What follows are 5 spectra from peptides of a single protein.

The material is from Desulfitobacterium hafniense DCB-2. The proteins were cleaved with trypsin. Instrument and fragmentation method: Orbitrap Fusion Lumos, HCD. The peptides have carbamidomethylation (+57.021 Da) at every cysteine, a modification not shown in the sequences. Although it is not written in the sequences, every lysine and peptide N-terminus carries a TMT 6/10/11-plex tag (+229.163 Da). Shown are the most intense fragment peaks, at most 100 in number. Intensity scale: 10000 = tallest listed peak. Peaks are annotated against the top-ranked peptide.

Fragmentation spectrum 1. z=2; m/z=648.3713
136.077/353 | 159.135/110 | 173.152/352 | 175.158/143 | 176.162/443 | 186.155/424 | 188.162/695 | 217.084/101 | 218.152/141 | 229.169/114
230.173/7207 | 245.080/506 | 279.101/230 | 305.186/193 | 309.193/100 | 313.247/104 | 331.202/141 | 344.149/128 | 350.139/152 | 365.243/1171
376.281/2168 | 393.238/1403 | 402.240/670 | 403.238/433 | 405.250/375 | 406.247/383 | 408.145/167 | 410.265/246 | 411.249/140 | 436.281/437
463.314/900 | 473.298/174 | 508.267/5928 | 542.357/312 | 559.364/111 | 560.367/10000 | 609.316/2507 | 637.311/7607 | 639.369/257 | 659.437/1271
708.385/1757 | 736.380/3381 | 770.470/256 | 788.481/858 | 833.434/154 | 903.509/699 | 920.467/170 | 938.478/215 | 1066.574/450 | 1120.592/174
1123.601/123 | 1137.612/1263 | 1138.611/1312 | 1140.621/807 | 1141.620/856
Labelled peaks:
| m/z | ion |
|---|---|
| 376.281 | y1 +K |
| 463.314 | y2 +S |
| 560.367 | y3 +P |
| 659.437 | y4 +V |
| 788.481 | y5 +E |
| 903.509 | y6 +D |
| 393.238 | b1 +Y |
| 508.267 | b2 +D |
| 637.311 | b3 +E |
| 736.380 | b4 +V |
| 833.434 | b5 +P |
| 920.467 | b6 +S |
| 542.357 | y3-H2O |
| 770.470 | y5-H2O |
| 365.243 | a1 |
| 609.316 | a3 |
| 708.385 | a4 |
| 639.369 | parent-H2O 2+ |
| 217.084 | int. DE-CO |
| 245.080 | int. DE |
| 344.149 | int. DEV |
| 136.077 | immonium Y |
| 230.173 | whole tag |
Proposed sequence: YDEVPSK
Reliability: almost certain

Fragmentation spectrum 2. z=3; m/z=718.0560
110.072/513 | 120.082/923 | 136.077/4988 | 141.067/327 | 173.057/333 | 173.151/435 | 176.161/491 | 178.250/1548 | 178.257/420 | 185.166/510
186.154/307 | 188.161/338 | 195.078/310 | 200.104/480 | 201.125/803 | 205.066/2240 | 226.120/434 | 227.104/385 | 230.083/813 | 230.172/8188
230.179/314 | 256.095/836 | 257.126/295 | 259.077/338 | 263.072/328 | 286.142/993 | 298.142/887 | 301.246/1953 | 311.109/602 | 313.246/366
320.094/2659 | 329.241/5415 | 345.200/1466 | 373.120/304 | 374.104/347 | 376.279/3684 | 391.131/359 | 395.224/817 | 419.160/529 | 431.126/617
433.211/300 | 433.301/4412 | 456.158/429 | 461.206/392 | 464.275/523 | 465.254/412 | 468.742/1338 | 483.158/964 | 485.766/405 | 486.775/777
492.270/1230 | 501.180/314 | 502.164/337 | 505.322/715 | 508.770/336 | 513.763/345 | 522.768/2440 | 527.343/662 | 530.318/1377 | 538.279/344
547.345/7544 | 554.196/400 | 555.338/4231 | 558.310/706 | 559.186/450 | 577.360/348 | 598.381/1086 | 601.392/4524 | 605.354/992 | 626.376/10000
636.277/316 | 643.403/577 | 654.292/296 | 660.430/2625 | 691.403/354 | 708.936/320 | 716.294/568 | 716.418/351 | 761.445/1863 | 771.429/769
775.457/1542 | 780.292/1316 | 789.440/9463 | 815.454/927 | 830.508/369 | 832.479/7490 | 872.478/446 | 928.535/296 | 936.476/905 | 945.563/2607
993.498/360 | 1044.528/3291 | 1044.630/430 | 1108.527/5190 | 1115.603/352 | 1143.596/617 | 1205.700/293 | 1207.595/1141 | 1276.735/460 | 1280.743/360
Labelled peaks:
| m/z | ion |
|---|---|
| 376.279 | y1 +K |
| 433.301 | y2 +G |
| 547.345 | y3 +N |
| 660.430 | y4 +I |
| 775.457 | y5 +D |
| 832.479 | y6 +G |
| 945.563 | y7 +I |
| 1044.630 | y8 +V |
| 329.241 | b1 +V |
| 555.338 | b3 +PE |
| 626.376 | b4 +A |
| 789.440 | b5 +Y |
| 936.476 | b6 +M[Oxidation] |
| 993.498 | b7 +G |
| 1108.527 | b8 +D |
| 1207.595 | b9 +V |
| 530.318 | y3-NH3 |
| 643.403 | y4-NH3 |
| 815.454 | y6-NH3 |
| 928.535 | y7-NH3 |
| 771.429 | b5-H2O |
| 872.478 | b6-CH4SO |
| 1044.528 | b8-CH4SO |
| 1143.596 | b9-CH4SO |
| 301.246 | a1 |
| 527.343 | a3 |
| 598.381 | a4 |
| 761.445 | a5 |
| 173.057 | int. GD |
| 205.066 | int. M[Oxidation]G |
| 227.104 | int. PE |
| 286.142 | int. IGD |
| 298.142 | int. PEA |
| 311.109 | int. YM[Oxidation] |
| 320.094 | int. M[Oxidation]GD |
| 419.160 | int. M[Oxidation]GDV |
| 461.206 | int. PEAY |
| 483.158 | int. YM[Oxidation]GD |
| 136.077 | immonium Y |
| 230.172 | whole tag |
Proposed sequence: VPEAYM[Oxidation]GDVIGDINGK
Reliability: almost certain

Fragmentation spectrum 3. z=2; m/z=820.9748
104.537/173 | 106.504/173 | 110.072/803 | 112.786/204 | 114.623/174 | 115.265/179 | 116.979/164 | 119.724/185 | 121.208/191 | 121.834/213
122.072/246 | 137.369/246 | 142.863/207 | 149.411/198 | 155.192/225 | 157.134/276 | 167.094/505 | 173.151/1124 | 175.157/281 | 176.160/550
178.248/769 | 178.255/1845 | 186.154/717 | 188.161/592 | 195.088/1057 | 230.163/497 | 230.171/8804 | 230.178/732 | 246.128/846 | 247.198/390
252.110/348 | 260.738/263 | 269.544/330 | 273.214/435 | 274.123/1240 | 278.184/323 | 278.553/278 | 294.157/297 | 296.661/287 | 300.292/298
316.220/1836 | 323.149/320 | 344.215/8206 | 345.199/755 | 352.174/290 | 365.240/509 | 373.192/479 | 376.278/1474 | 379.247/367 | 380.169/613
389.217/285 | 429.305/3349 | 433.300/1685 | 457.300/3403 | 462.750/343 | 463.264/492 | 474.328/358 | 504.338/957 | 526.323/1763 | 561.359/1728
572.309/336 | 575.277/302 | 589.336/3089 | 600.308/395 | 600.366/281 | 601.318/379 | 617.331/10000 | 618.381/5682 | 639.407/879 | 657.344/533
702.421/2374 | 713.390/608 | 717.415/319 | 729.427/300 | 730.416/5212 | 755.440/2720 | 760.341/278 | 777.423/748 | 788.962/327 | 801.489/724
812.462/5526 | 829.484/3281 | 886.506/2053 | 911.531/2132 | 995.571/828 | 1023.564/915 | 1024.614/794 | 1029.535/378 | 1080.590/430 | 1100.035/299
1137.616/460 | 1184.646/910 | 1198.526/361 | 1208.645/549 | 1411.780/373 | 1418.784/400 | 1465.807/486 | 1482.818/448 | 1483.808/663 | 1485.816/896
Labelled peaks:
| m/z | ion |
|---|---|
| 376.278 | y1 +K |
| 433.300 | y2 +G |
| 504.338 | y3 +A |
| 561.359 | y4 +G |
| 618.381 | y5 +G |
| 755.440 | y6 +H |
| 812.462 | y7 +G |
| 911.531 | y8 +V |
| 1024.614 | y9 +L |
| 1184.646 | y10 +C |
| 344.215 | b1 +N |
| 457.300 | b2 +I |
| 617.331 | b3 +C |
| 730.416 | b4 +L |
| 829.484 | b5 +V |
| 886.506 | b6 +G |
| 1023.564 | b7 +H |
| 1080.590 | b8 +G |
| 1137.616 | b9 +G |
| 1208.645 | b10 +A |
| 600.308 | b3-NH3 |
| 713.390 | b4-NH3 |
| 316.220 | a1 |
| 429.305 | a2 |
| 589.336 | a3 |
| 702.421 | a4 |
| 801.489 | a5 |
| 995.571 | a7 |
| 167.094 | int. GH-CO |
| 195.088 | int. GH |
| 246.128 | int. IC-CO |
| 252.110 | int. GHG |
| 274.123 | int. IC |
| 294.157 | int. VGH |
| 323.149 | int. HGGA |
| 373.192 | int. CLV |
| 110.072 | immonium H |
| 230.171 | whole tag |
Proposed sequence: NICLVGHGGAGK
Reliability: almost certain

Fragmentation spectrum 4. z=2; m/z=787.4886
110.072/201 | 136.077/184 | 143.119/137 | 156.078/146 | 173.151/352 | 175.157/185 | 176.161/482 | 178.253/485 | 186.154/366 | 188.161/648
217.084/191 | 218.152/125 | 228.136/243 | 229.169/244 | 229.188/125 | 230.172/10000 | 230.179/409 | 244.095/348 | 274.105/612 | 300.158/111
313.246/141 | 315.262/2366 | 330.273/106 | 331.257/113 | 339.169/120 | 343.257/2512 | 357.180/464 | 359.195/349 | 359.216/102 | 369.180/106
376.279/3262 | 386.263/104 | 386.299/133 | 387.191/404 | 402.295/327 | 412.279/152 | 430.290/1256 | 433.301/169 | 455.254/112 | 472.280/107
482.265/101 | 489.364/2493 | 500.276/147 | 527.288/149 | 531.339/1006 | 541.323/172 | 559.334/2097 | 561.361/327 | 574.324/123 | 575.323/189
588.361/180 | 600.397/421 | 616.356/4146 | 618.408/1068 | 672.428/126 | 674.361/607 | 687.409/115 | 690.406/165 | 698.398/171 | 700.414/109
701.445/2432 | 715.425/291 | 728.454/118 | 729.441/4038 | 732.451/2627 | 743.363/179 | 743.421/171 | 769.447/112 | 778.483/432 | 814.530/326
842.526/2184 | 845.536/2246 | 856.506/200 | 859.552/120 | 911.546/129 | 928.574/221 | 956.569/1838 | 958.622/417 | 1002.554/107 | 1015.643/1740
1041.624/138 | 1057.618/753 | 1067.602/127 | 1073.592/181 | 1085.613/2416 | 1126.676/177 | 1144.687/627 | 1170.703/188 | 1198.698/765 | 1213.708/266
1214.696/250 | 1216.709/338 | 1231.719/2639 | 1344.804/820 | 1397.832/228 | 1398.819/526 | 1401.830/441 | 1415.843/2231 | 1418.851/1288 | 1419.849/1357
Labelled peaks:
| m/z | ion |
|---|---|
| 376.279 | y1 +K |
| 489.364 | y2 +L |
| 618.408 | y3 +E |
| 732.451 | y4 +N |
| 845.536 | y5 +I |
| 958.622 | y6 +I |
| 1015.643 | y7 +G |
| 1144.687 | y8 +E |
| 1231.719 | y9 +S |
| 343.257 | b1 +I |
| 430.290 | b2 +S |
| 559.334 | b3 +E |
| 616.356 | b4 +G |
| 729.441 | b5 +I |
| 842.526 | b6 +I |
| 956.569 | b7 +N |
| 1085.613 | b8 +E |
| 1198.698 | b9 +L |
| 600.397 | y3-H2O |
| 715.425 | y4-NH3 |
| 1126.676 | y8-H2O |
| 1213.708 | y9-H2O |
| 1214.696 | y9-NH3 |
| 412.279 | b2-H2O |
| 541.323 | b3-H2O |
| 1067.602 | b8-H2O |
| 315.262 | a1 |
| 402.295 | a2 |
| 531.339 | a3 |
| 588.361 | a4 |
| 701.445 | a5 |
| 814.530 | a6 |
| 928.574 | a7 |
| 1057.618 | a8 |
| 1170.703 | a9 |
| 778.483 | parent-H2O 2+ |
| 217.084 | int. SE |
| 228.136 | int. IN |
| 244.095 | int. NE |
| 274.105 | int. SEG |
| 300.158 | int. EGI |
| 339.169 | int. INE-H2O |
| 357.180 | int. INE |
| 387.191 | int. SEGI |
| 230.172 | whole tag |
Proposed sequence: ISEGIINELK
Reliability: almost certain

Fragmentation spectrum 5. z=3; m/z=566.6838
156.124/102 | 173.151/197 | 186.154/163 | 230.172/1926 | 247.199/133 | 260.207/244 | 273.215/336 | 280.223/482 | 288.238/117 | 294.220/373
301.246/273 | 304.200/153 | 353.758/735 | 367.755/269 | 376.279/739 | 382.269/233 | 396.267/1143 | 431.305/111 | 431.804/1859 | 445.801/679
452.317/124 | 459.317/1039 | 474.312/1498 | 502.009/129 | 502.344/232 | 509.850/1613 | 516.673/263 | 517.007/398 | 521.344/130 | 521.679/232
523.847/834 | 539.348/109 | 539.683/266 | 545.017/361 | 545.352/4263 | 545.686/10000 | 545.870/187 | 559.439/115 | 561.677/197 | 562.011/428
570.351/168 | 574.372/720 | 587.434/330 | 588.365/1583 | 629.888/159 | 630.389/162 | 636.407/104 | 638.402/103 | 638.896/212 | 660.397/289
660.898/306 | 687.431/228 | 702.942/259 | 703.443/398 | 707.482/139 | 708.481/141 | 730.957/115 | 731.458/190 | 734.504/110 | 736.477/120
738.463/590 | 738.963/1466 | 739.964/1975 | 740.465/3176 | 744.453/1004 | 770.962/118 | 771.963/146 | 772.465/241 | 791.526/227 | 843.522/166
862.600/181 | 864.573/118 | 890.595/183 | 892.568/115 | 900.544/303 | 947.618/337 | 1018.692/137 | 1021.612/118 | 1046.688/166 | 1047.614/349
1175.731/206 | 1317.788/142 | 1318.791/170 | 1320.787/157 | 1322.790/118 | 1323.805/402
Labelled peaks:
| m/z | ion |
|---|---|
| 376.279 | y1 +K |
| 587.434 | b1 +K |
| 294.220 | b1 2+ |
| 734.504 | b2 +F |
| 367.755 | b2 2+ |
| 791.526 | b3 +G |
| 396.267 | b3 2+ |
| 890.595 | b4 +V |
| 445.801 | b4 2+ |
| 947.618 | b5 +G |
| 474.312 | b5 2+ |
| 1046.688 | b6 +V |
| 523.847 | b6 2+ |
| 1175.731 | b7 +E |
| 588.365 | b7 2+ |
| 459.317 | y2-CH4SO |
| 687.431 | y4-CH4SO |
| 744.453 | y5-CH4SO |
| 843.522 | y6-CH4SO |
| 900.544 | y7-CH4SO |
| 1047.614 | y8-CH4SO |
| 559.439 | a1 |
| 862.600 | a4 |
| 1018.692 | a6 |
| 545.352 | parent-CH4SO 3+ |
| 230.172 | whole tag |
Proposed sequence: KFGVGVEM[Oxidation]K
Reliability: almost certain

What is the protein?
Elongation factor G (Dhaf_2972, B8FYS2).

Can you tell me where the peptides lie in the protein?
NICLVGHGGAGK (11-22), KFGVGVEMK (446-454), VPEAYMGDVIGDINGK (588-603), YDEVPSK (652-658), ISEGIINELK (659-668).

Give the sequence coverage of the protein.
A total of 54 of 673 residues (8%).